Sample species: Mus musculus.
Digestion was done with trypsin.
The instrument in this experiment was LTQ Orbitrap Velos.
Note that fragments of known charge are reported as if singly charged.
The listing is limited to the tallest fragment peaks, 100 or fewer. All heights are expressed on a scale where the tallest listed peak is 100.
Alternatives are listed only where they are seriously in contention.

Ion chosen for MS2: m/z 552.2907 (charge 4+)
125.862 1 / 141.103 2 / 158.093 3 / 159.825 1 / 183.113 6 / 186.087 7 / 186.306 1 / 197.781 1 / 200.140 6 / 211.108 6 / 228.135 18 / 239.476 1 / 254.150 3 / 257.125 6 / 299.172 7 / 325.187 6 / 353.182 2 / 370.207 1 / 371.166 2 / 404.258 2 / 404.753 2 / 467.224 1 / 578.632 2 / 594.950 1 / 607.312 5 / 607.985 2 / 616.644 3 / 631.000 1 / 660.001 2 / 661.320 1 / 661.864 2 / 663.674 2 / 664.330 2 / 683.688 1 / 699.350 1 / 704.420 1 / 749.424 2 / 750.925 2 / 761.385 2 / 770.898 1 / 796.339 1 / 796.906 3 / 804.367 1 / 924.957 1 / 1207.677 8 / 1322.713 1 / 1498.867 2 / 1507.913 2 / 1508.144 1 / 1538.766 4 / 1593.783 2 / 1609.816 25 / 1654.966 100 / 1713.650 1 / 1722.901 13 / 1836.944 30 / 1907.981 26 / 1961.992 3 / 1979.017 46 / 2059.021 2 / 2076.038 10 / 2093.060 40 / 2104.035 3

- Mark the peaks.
  404.258,y5++
1207.677,y8+ +ERD
1322.713,y9+ +D
1538.766,y11+ +TD
1609.816,y12+ +A
1722.901,y13+ +I
1836.944,y14+ +N
1907.981,y15+ +A
1979.017,y16+ +A
2093.060,y17+ +N
228.135,b2+ +IN
299.172,b3+ +A
370.207,b4+ +A
158.093,y1-NH3+
761.385,y11-NH3++
796.906,y12-NH3++
1961.992,y16-NH3+
2076.038,y17-NH3+
211.108,b2-NH3+
353.182,b4-NH3+
467.224,b5-NH3+
200.140,a2+
186.087,internal NA
257.125,internal NAA
371.166,internal NAAN

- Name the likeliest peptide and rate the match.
  INAANIATDDERDK[+229.1629]FAGR, probability 0.99

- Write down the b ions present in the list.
  b2, b3 and b4.

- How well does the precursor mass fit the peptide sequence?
  -0.2 ppm, based on a calculated m/z of 552.2908.